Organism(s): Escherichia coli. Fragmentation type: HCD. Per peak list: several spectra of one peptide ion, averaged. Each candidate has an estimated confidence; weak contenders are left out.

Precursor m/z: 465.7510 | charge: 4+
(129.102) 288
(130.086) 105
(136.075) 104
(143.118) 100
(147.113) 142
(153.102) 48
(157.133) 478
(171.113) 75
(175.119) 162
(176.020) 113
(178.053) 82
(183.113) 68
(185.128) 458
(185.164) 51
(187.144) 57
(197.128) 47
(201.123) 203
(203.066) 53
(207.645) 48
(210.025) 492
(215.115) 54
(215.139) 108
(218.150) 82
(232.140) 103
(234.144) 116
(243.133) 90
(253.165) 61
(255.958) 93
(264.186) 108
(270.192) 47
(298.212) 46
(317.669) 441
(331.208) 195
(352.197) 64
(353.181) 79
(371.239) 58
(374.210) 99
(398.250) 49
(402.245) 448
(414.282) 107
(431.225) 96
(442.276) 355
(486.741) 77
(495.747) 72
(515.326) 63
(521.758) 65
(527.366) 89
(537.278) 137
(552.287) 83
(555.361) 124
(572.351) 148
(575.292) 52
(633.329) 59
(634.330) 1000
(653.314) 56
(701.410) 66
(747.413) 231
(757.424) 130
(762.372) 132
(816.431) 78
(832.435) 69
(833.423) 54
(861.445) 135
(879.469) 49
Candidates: {"LRTAISDLEVENRESK": "firm"}
Modifications: none
Formula: C77H134N24O29
Theoretical neutral mass: 1858.9749 Da
Organism: Escherichia coli
Residues whose order the peaks leave open: L1-R2, S6-D7, N12-E14
Fragment matches:
y1 +K	147.113
y2 +S	234.144
y5 +NRE	633.329
y6 +E	762.372
y7 +V	861.445
y7^2	431.225
y8^2 +E	495.747
y9^2 +L	552.287
y11^2 +SD	653.314
b2 +LR	270.192
b3 +T	371.239
b4 +A	442.276
b5 +I	555.361
b7 +SD	757.424
y1-H2O	129.102
y1-NH3	130.086
y8-H2O^2	486.741
b2-NH3	253.165
a4	414.282
a5	527.366